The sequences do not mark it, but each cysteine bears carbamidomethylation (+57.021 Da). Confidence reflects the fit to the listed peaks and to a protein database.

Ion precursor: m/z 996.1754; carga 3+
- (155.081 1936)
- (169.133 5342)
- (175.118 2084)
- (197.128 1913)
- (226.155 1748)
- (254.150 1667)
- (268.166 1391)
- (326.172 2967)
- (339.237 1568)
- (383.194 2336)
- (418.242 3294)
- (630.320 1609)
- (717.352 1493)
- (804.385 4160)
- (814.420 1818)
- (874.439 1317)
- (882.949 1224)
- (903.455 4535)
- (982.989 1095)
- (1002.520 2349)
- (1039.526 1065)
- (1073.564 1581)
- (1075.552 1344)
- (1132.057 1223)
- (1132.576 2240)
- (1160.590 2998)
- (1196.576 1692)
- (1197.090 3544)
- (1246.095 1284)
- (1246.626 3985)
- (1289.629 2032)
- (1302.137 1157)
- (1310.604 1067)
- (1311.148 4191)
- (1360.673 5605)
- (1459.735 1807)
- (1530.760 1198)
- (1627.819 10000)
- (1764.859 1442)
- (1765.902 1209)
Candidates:
  IGPVEVENALAEHPAVAESAVVSSPDKDR | 0.99
Modified residues: none
Molecular formula: C128H208N36O46
Mass error: +0.0 ppm
Explained intensity: 77%
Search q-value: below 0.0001
Source protein: Acyl-coenzyme A synthetase ACSM1, mitochondrial (Acsm1, Q91VA0)
Protein's organism: Mus musculus
Measured neutral mass: 2985.504 Da
Explained peaks: 155.08 -> GP internal, 169.13 -> PV-CO internal, 175.12 -> y1, 197.13 -> PV internal, 254.15 -> GPV internal, 268.17 -> b3, 326.17 -> PVE internal, 383.19 -> GPVE internal, 418.24 -> y3, 630.32 -> y5, 717.35 -> y6, 804.39 -> y7, 814.42 -> y16++, 874.44 -> y17-NH3++, 882.95 -> y17++, 903.46 -> y8, 982.99 -> y19++, 1002.52 -> y9, 1039.53 -> y20++, 1073.56 -> y10, 1132.06 -> y22++, 1160.59 -> y11, 1196.58 -> y23++, 1289.63 -> y12, 1302.14 -> y25-NH3++, 1360.67 -> y13, 1459.74 -> y14, 1530.76 -> y15, 1627.82 -> y16, 1764.86 -> y17

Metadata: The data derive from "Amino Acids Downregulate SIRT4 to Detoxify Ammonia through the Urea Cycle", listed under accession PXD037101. The sample was obtained from Mus musculus. The study asks how amino acids regulate ammonia removal and shows that SIRT4 removes lysine carbamylation from ornithine transcarbamylase (OTC K307) to inactivate it. These two runs are carbamyl-lysine-enriched peptide analyses of mouse liver, used to screen for carbamylated proteins. Recorded for this sample: material: liver; extract: carbamyl-lysine peptide immunoenrichment. Digestion enzyme: trypsin. Instrument: Orbitrap Fusion Lumos (fragmentation by HCD).